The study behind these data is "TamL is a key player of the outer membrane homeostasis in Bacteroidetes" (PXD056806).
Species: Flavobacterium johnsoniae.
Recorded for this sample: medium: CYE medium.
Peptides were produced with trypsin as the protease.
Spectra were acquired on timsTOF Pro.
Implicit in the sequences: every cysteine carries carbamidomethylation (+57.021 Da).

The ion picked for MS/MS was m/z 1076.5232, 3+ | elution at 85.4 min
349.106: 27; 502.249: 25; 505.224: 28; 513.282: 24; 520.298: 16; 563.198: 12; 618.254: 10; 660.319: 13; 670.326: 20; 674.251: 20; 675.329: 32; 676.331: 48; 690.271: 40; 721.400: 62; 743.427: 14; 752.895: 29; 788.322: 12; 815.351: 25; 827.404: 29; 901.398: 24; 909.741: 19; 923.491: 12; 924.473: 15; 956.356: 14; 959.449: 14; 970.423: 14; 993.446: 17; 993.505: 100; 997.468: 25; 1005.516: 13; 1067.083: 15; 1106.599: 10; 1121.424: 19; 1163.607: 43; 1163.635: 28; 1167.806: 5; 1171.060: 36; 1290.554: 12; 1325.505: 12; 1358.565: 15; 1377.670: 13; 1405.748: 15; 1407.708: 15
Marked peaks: 993.505 is y9; 676.331 is b6; 1163.607 is y11; 752.895 is y15^2; 1106.599 is y10
Proposed sequence: EVGLNYVDLDGTVGCMVNGAGLAMATMDLIK
Confidence: possible, 60%
Could also be: something unlisted, possible, 40%